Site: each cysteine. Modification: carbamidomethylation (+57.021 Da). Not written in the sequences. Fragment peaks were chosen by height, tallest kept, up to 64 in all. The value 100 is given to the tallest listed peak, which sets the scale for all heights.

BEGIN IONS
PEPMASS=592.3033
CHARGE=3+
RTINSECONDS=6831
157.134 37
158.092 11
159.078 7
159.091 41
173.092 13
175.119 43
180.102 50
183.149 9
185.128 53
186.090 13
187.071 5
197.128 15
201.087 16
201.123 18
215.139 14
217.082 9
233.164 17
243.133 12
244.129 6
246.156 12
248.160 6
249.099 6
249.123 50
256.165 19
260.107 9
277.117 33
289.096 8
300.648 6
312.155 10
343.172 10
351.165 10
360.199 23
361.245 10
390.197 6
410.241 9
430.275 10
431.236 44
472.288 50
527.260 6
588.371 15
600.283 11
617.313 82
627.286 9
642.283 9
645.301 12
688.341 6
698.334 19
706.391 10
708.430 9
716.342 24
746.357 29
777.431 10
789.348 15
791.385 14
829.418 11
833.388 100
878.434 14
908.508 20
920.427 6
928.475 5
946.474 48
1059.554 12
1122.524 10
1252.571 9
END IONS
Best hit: IAAATGCALLSEWANAR
Confidence: 99%
Chemical formula: C76H123N23O24S
Theoretical neutral mass: 1773.8832 Da
Precursor error: +2.7 ppm
Matched intensity: 59%
Cleavages seen: 12 of 16
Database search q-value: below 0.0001
From protein: Thiamine pyrophosphate-binding domain protein (SPO2883, Q5LPG5)
Protein positions: 222-238
Species: Ruegeria pomeroyi
Precursor neutral mass: 1773.888 Da
Order not shown by the fragments: I1-A2, A4-C7
Identified fragments:
a2 157.134
y1-NH3 158.092
internal TG 159.078
Imm-W 159.091
internal AT 173.092
y1 175.119
b2 185.128
internal LS 201.123
internal SE 217.082
internal AAT 244.129
y2 246.156
b3 256.165
internal GCA 289.096
y5-NH3^2 300.648
y3-NH3 343.172
y3 360.199
b5-H2O 410.241
y4 431.236
y5-NH3 600.283
y5 617.313
b7-H2O 627.286
b7 645.301
a8 688.341
b8-H2O 698.334
b8 716.342
y6 746.357
b9 829.418
y7 833.388
y8 946.474
y9 1059.554
Likely co-fragmented peptide: LM[Oxidation]FLEGYLFDHDAGK [z=3] - y4 390.197, y5 527.260, y6 642.283, y7 789.348, y10 1122.524

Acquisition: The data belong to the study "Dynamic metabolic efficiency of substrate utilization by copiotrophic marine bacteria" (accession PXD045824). Species in the dataset: Alteromonas macleodii and Ruegeria pomeroyi DSS-3. Experimental condition: strain: DSS-3; material: cells; medium: acetate. The proteins were cleaved with trypsin. MS instrument: Orbitrap Fusion.